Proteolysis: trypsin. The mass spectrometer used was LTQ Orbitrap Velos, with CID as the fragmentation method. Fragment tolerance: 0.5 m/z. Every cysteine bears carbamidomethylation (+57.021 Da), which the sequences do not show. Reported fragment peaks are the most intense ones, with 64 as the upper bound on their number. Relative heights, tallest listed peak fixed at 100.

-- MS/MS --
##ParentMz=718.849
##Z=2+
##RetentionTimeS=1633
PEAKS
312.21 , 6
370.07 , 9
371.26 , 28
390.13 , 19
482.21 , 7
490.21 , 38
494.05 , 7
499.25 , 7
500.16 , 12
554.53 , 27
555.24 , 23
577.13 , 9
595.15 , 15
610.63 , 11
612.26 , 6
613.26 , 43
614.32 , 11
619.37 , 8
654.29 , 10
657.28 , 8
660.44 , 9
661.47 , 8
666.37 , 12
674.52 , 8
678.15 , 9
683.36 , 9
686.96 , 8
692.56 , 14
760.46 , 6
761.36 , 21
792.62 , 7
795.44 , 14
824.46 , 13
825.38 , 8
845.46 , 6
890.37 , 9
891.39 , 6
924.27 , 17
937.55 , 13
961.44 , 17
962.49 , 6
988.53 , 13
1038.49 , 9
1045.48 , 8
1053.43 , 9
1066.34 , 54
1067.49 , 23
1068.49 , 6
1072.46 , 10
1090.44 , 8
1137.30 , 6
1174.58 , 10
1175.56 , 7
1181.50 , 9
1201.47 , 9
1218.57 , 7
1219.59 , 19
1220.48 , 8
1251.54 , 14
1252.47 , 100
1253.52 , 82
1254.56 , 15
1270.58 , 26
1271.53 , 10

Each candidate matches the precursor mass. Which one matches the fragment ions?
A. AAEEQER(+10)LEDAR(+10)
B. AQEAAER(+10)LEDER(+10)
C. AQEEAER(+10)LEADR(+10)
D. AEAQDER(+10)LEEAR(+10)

C

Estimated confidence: 99%
Annotation: [(312.21, "b3-NH3"), (371.26, "y3"), (390.13, "y6++"), (482.21, "y4-H2O"), (490.21, "y8++"), (500.16, "y4"), (613.26, "y5"), (614.32, "y5 isotope"), (619.37, "y10++"), (683.36, "y11++"), (761.36, "y6-H2O"), (824.46, "b7"), (825.38, "b7 isotope"), (890.37, "y7-H2O"), (937.55, "b8"), (961.44, "y8-H2O"), (1066.34, "b9"), (1067.49, "b9 isotope"), (1090.44, "y9-H2O"), (1137.30, "b10"), (1219.59, "y10-H2O"), (1220.48, "y10-H2O isotope"), (1252.47, "b11"), (1253.52, "b11 isotope")]